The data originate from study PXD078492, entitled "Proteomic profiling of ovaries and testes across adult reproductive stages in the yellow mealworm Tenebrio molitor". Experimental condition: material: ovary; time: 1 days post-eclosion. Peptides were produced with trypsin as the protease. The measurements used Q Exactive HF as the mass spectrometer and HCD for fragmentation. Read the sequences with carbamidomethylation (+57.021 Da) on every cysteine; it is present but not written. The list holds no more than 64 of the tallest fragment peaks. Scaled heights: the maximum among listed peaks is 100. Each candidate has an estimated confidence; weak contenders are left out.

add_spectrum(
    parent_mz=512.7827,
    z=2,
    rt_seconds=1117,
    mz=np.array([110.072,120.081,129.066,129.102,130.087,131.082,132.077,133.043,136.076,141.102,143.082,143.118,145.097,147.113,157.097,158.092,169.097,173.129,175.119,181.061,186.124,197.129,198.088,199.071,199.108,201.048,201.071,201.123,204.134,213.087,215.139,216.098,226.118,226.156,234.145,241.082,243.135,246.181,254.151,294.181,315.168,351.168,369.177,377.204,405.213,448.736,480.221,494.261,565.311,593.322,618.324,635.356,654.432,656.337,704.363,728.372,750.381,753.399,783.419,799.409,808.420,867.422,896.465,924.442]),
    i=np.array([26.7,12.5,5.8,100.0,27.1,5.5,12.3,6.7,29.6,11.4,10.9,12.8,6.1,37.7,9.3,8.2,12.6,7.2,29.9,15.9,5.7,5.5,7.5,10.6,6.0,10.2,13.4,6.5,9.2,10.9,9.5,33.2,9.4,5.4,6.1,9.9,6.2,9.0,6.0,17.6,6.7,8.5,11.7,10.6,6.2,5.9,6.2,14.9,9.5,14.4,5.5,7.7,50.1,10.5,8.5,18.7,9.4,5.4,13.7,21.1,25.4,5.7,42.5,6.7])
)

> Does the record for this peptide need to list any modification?
No, none to report.

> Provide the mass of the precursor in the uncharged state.
Evaluating 2 × (m/z − 1.00728) gives 1023.551 Da.

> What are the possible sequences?
KPAYYLNR
Probability: 0.99

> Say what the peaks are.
{"y7": 896.465, "y1": 175.119, "immonium Y": 136.076, "y6": 799.409, "y5": 728.372, "y4": 565.311, "y1-NH3": 158.092, "y7++": 448.736, "b2": 226.156}

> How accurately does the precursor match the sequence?
The calculated value is m/z 512.7824, and the resulting error is +0.7 ppm.

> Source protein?
Calsyntenin C-terminal domain-containing protein (GEV33_000279, A0A8J6HXU6), residues 40 to 47; it is shared, with other genes numbering 1.